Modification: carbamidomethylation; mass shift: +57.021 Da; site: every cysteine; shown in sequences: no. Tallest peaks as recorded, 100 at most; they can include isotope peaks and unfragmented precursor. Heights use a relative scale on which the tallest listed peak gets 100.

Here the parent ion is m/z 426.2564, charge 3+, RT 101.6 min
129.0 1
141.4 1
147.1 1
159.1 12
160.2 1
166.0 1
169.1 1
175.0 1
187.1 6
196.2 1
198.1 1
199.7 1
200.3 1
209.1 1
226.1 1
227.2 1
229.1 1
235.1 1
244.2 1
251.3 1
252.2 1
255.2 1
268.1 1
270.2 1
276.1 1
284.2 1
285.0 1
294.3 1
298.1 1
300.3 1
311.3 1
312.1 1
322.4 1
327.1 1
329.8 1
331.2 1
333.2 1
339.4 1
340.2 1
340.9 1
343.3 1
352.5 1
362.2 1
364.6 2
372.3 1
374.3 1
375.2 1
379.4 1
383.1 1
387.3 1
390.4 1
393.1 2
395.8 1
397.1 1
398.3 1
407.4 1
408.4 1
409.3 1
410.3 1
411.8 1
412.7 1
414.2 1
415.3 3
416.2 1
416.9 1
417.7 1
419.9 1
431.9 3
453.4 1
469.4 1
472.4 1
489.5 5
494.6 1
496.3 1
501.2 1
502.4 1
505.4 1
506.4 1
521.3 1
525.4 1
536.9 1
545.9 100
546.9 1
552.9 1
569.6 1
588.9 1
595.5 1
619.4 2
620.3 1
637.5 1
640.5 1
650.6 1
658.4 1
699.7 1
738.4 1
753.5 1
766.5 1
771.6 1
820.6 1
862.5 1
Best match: SVLDDKLIFVK
Confidence: 99%
Alternatives: none
Mods: none
Formula: C60H101N13O17
Theoretical neutral mass: 1275.7438 Da
Backbone bonds with an ion: 4 of 10
Source protein: Anoctamin (ANO6, A0A8C0PIR2)
Precursor neutral mass: 1275.747 Da
Peak assignments:
- 545.9: y9++
- 159.1: a2+
- 187.1: b2+
- 489.5: y8++
- 431.9: y7++
- 415.3: b4+
- 393.1: y3+
- 416.2: b4+ M+1

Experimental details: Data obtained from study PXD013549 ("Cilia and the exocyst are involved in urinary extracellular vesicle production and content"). The biological source of the sample is Canis lupus familiaris. Sample conditions: strain: MDCK; material: extracellular vesicles from conditioned medium; medium: MEM with 5% exosome-depleted FBS; extract: ultracentrifugation pellet, tryptic digest. The proteins had been digested by trypsin. The instrument used was LTQ Orbitrap Elite. The fragment scans are low resolution (about ±0.5 m/z).